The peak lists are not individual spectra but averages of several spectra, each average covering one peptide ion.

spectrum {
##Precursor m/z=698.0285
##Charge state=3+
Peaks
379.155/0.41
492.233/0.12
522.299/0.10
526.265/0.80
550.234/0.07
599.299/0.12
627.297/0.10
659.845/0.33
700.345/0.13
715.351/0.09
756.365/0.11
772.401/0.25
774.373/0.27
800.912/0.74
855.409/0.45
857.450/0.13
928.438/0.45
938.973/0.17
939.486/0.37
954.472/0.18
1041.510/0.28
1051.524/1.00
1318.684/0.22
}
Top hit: SQYLGPQPGIPVLDDEHVK
Reliability: very high, 99%
Alternative assignments: none close
Matched intensity: 94%
Annotation:
mz,ion
379.16,b3
492.23,b4
526.27,y9^2
627.30,y5
659.85,y12^2
715.35,y13-NH3^2
756.37,b7-H2O
772.40,y14^2
774.37,b7
800.91,y15^2
855.41,y7
857.45,y16^2
928.44,b9
938.97,y17^2
939.49,y17^2 13C
954.47,y8
1041.51,b10
1051.52,y9
1318.68,y12

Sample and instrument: This sample is of Zea mays origin. Peptide fragmentation: CID.